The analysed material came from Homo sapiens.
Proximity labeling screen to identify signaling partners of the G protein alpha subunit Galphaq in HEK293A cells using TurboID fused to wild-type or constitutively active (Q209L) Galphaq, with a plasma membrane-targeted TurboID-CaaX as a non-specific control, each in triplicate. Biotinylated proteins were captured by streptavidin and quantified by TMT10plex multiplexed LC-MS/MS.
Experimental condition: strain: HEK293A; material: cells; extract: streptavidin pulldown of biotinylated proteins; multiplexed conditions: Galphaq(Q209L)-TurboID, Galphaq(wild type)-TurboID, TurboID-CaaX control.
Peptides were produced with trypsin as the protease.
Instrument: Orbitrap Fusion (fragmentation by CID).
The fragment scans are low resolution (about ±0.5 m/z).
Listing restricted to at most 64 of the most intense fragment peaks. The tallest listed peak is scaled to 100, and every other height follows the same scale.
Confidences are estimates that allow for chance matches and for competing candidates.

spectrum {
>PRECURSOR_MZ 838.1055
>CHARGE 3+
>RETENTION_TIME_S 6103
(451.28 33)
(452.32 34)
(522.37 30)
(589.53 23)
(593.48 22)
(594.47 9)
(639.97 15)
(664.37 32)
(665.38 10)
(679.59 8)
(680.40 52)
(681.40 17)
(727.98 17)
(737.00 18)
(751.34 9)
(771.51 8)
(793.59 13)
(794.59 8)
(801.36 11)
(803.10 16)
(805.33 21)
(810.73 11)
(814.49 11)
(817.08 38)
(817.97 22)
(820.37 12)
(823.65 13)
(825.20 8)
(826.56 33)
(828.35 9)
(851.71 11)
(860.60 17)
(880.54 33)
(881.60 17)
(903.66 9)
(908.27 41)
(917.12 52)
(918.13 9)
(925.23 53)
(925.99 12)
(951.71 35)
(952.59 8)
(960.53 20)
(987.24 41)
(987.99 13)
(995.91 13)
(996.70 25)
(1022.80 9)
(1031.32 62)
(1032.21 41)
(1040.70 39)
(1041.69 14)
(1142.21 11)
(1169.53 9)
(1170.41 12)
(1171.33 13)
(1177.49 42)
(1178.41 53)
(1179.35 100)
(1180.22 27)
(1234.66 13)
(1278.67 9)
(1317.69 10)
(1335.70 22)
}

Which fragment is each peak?
451.28 -> y1; 522.37 -> y2; 593.48 -> y3; 680.40 -> y4; 793.59 -> y5; 880.54 -> y6; 1040.70 -> y7; 1177.49 -> y8; 589.53 -> y8 2+; 1278.67 -> y9; 639.97 -> y9 2+; 925.23 -> y14 2+; 452.32 -> b1; 664.37 -> b3; 751.34 -> b4; 1234.66 -> b8; 1335.70 -> b9; 737.00 -> b10 2+; 817.08 -> b11 2+; 860.60 -> b12 2+; 917.12 -> b13 2+; 960.53 -> b14 2+; 995.91 -> b15 2+; 1317.69 -> b9-H2O; 727.98 -> b10-H2O 2+; 951.71 -> b14-H2O 2+; 1031.32 -> y16 2+ or b16 2+; 594.47 -> y3 M+1; 665.38 -> b3 M+1; 681.40 -> y4 M+1; 794.59 -> y5 M+1; 1041.69 -> y7 M+1

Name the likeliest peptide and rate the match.
(tmtpro)-FPDSQNQLTHC(cam)SLSAAK(tmtpro)
Confidence in the match: confident, 99%